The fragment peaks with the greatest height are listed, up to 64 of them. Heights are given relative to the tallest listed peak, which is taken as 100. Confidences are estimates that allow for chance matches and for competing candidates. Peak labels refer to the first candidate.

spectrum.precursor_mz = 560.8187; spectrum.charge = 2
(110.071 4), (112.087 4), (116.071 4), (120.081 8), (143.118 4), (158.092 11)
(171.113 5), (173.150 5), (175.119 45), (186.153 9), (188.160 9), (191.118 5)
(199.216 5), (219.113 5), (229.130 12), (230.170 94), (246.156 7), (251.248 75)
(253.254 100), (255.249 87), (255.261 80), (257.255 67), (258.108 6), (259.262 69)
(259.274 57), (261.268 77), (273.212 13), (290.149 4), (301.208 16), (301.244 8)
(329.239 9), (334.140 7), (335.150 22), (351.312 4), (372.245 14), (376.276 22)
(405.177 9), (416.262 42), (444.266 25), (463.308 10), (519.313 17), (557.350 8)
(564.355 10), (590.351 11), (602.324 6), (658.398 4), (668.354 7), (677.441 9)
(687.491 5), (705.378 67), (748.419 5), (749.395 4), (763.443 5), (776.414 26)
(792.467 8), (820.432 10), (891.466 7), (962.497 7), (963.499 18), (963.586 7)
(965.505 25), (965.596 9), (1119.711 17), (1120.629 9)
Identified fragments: [(230.170, "whole tag"), (705.378, "b5"), (175.119, "y1"), (416.262, "y4"), (776.414, "b6"), (519.313, "b3"), (301.208, "b1"), (372.245, "b2"), (273.212, "a1"), (229.130, "y2-NH3"), (158.092, "y1-NH3"), (590.351, "b4"), (820.432, "y8"), (405.177, "internal-AFAD"), (1120.629, "precursor"), (120.081, "immonium F"), (334.140, "internal-FAD"), (246.156, "y2"), (602.324, "y6"), (258.108, "internal-ADA"), (748.419, "a6"), (290.149, "internal-AFA"), (749.395, "y7"), (112.087, "immonium R-NH3")]
Interpretation: (tmt)-AAFADAVAR, 0.99
Formula: C47[13C]4H82N13[15N]O14
Monoisotopic mass: 1119.6239 Da
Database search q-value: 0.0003

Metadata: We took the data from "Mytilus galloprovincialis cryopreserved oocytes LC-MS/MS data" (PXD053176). Sample species: Mytilus galloprovincialis. The study tests how two cryoprotectants, dimethyl sulfoxide and ethylene glycol, affect Mediterranean mussel oocytes, either alone with flash freezing or followed by monitored slow freezing, against seawater controls. Oocytes from four females were split into five treatments. The 20 samples were TMT-labelled and pooled, so each run holds a mix of conditions. Sample details: material: oocytes; multiplexed conditions: seawater control, DMSO 1.5 M, ethylene glycol 1.5 M, each cryoprotectant with flash freezing or monitored slow freezing; fraction: 4. The protein sample was treated with trypsin for digestion. The spectra were recorded on LTQ Orbitrap Elite.